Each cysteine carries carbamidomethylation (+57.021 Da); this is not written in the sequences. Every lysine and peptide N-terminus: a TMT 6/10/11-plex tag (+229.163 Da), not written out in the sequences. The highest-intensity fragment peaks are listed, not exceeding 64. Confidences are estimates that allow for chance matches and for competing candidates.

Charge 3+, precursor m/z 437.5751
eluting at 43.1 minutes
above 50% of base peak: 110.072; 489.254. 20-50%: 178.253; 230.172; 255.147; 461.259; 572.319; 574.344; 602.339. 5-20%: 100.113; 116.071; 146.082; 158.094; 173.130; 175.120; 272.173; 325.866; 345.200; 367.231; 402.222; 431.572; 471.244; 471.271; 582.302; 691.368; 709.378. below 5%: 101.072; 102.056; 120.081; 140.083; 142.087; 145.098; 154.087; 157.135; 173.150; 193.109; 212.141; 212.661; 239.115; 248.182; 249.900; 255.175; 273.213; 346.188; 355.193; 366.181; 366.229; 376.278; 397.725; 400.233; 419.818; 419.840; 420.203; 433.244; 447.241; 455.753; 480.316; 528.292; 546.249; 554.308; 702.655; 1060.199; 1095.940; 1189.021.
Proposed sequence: DGSIHTAQPR
Chance of being right: 99%
Mods: only the fixed ones | Elemental formula: C52[13C]4H92N17[15N]O18 | Precursor mass error: +7.1 ppm | Bonds covered: 9 of 9 | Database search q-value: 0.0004 | Observed mass: 1309.703 Da
Fragment ions:
y1 175.12
y2 272.17
y3 400.23
y4 471.27
y5 572.32
y6 709.38
y6(2+) 355.19
b1 345.20
b2 402.22
b3 489.25
b4 602.34
y1-NH3 158.09
y2-NH3 255.15
y5-H2O 554.31
y6-H2O 691.37
y6-H2O(2+) 346.19
b3-H2O 471.24
b7-H2O(2+) 447.24
a3 461.26
a4 574.34
precursor-H2O(3+) 431.57
int HT 239.12
Q immonium 101.07
H immonium 110.07
intact tag 230.17

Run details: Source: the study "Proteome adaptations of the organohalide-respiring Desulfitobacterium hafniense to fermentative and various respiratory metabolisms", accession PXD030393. The biological material was derived from Desulfitobacterium hafniense DCB-2. Sample details: strain: DCB-2; material: cells; extract: OFF-Gel peptide fraction; fraction: 09. The peptides result from digestion with trypsin. Mass spectrometer: Orbitrap Fusion Lumos. Fragmentation method: HCD.